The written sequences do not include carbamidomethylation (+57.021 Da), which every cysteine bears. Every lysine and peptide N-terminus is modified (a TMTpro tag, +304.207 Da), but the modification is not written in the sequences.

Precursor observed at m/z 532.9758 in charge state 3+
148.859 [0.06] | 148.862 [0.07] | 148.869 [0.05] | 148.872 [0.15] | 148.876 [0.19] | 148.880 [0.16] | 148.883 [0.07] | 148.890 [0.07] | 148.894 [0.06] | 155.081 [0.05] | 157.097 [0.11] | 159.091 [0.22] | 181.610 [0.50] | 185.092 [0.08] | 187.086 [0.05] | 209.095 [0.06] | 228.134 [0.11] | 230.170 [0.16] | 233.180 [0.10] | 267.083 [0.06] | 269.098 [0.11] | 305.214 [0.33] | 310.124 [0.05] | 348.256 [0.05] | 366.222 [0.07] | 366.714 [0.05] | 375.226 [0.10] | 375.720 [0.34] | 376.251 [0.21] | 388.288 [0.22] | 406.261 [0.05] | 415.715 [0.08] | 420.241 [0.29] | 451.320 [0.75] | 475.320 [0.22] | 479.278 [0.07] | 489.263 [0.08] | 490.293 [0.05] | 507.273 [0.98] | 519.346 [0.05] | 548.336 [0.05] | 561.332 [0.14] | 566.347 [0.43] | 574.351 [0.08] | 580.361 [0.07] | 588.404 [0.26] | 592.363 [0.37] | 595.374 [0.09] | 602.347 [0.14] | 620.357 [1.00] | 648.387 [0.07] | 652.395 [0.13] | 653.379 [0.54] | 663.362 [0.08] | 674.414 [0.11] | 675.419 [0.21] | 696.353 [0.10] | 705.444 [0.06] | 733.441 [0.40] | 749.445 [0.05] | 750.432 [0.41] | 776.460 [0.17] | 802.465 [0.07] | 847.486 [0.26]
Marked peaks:
y1+ +K	451.320
y2+ +D	566.347
y3+ +S	653.379
y4+ +P	750.432
y4++	375.720
b1+ +D	420.241
b2+ +S	507.273
b3+ +I	620.357
b4+ +L	733.441
b5+ +N	847.486
y2-H2O+	548.336
y4-H2O++	366.714
b2-H2O+	489.263
b3-H2O+	602.347
a2+	479.278
a3+	592.363
a4+	705.444
internal-PS-CO	157.097
internal-PS	185.092
internal-LN	228.134
whole tag	305.214
Rank 1: DSILNPSDK
Conf.: almost certain, 99%
Theoretical neutral mass: 1595.9016 Da
Matched intensity: 58%
Bonds covered: 8 of 8
Source protein: DENN domain-containing protein 1A (DENND1A, Q8TEH3)
Residues: 678-686
Taxon: Homo sapiens
Neutral mass: 1595.906 Da
Residues whose order the peaks leave open: none
Apparently also in the isolation window: AVIMGAPGSGK (3+), giving b2+ 475.320, b3+ 588.404, y3+ 595.374, y4+ 652.395, y5+ 749.445

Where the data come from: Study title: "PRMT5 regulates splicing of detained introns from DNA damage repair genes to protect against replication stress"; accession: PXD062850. The sample derives from Homo sapiens. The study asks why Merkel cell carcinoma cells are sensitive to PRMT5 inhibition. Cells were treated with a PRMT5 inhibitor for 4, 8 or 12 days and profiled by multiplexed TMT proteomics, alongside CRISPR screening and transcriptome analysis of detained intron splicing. Sample details: material: Merkel cell carcinoma cells. Peptides were produced with trypsin as the protease. Peptides were fragmented with HCD and the spectra were recorded on Orbitrap Eclipse.